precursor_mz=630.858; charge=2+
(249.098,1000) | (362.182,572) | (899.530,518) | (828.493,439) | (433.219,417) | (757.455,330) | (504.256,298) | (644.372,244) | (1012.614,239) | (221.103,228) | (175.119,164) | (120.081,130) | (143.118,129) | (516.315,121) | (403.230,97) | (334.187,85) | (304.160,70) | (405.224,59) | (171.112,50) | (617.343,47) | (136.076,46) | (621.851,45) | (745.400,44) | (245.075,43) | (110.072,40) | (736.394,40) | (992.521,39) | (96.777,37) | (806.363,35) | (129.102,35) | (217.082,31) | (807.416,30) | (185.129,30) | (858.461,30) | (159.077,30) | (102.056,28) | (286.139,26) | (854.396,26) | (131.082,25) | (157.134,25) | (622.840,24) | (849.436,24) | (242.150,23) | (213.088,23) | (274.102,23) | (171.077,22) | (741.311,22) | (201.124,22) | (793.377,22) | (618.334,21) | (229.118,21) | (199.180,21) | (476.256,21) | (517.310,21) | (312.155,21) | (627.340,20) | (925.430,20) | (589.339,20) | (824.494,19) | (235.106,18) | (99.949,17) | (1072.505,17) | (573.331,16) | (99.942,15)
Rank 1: (pyro)-QHLAALQIVER
Match confidence: 99%
PTMs: cyclisation to pyroglutamate on the N-terminus
Chemical formula: C56H93N17O16
Monoisotopic mass: 1259.6986 Da
Explained intensity: 82%
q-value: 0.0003
Neutral mass: 1259.701 Da
Order not shown by the fragments: Q1-H2
Matched peaks:
(249.098,1000) <b2> | (362.182,572) <b3> | (899.530,518) <y8> | (828.493,439) <y7> | (433.219,417) <b4> | (757.455,330) <y6> | (504.256,298) <b5> | (644.372,244) <y5> | (1012.614,239) <y9> | (221.103,228) <a2> | (175.119,164) <y1> | (120.081,130) <?> | (143.118,129) <?> | (516.315,121) <y4> | (403.230,97) <y3> | (334.187,85) <a3> | (304.160,70) <y2> | (405.224,59) <a4> | (171.112,50) <?> | (617.343,47) <b6> | (136.076,46) <?> | (621.851,45) <precursor-H2O++> | (745.400,44) <b7> | (245.075,43) <?> | (110.072,40) <Imm-H> | (736.394,40) <?> | (992.521,39) <?> | (96.777,37) <?> | (806.363,35) <?> | (129.102,35) <?> | (217.082,31) <?> | (807.416,30) <?> | (185.129,30) <internal LA> | (858.461,30) <?> | (159.077,30) <?> | (102.056,28) <Imm-E> | (286.139,26) <?> | (854.396,26) <?> | (131.082,25) <?> | (157.134,25) <internal LA-CO> | (622.840,24) <?> | (849.436,24) <?> | (242.150,23) <internal LQ> | (213.088,23) <?> | (274.102,23) <?> | (171.077,22) <?> | (741.311,22) <?> | (201.124,22) <internal VE-CO> | (793.377,22) <?> | (618.334,21) <?> | (229.118,21) <internal VE> | (199.180,21) <?> | (476.256,21) <a5> | (517.310,21) <y4 M+1> | (312.155,21) <?> | (627.340,20) <y5-NH3> | (925.430,20) <?> | (589.339,20) <a6> | (824.494,19) <?> | (235.106,18) <?> | (99.949,17) <?> | (1072.505,17) <?> | (573.331,16) <?> | (99.942,15) <?>

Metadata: Digestion protease: trypsin. The instrument in this experiment was Q Exactive; ions were fragmented by HCD.